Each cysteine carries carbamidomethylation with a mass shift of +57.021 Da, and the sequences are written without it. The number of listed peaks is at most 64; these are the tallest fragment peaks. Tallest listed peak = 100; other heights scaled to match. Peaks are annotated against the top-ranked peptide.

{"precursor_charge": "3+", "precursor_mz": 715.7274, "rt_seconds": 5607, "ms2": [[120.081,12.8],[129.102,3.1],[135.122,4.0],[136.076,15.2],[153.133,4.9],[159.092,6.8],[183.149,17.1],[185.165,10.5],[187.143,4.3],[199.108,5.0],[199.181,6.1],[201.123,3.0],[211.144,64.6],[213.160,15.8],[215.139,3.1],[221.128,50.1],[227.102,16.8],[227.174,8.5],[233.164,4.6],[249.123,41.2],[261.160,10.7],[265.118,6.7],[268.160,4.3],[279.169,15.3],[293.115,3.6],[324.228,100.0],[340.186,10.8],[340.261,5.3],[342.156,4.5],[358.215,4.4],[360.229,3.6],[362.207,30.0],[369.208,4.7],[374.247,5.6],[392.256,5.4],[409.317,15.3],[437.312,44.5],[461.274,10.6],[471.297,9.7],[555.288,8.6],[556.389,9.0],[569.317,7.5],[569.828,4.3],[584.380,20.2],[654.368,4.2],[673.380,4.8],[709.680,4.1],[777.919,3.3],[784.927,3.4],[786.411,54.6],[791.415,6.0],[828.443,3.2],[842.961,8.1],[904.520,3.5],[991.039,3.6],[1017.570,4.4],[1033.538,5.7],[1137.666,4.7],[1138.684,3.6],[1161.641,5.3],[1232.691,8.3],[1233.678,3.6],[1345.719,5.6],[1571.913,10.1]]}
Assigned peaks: y13(2+) = 786.41; a2 = 221.13; b2 = 249.12; b3 = 362.21; F immonium = 120.08; internal IPE = 340.19; b4 = 461.27; y4 = 555.29; y14(2+) = 842.96; W immonium = 159.09; y6 = 791.42; y8 = 1033.54; y11 = 1345.72; y1 = 153.13; y3 = 369.21; y2 = 268.16; y1-H2O = 135.12; internal FLV = 360.23
Proposed sequence: TFLVIPELAQELHVWTDK(+6.02) (0.99)
PTMs: a heavy SILAC label on K18; Chemical formula: C95[13C]6H155N23O28; Theoretical neutral mass: 2144.1613 Da; Error: -0.4 ppm; Intensity explained: 34%; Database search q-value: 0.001; Protein: Cytosolic purine 5'-nucleotidase (NT5C2, P49902)

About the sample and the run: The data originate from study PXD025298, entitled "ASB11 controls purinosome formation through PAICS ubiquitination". Sample origin: Homo sapiens. The sample: material: kidney cells; treatment: proteasome inhibitor MG132; dose: 1 mM; time: 16 hours; medium: SILAC DMEM with 10% dialyzed fetal bovine serum; extract: K-ε-GG ubiquitin remnant peptide enrichment; method: SILAC (heavy Arg10/Lys6 vs light), Orbitrap Elite; silac mix: ASB11 overexpression (heavy) vs empty vector (light). Enzymatic digestion was performed using trypsin. Peptides were fragmented with HCD.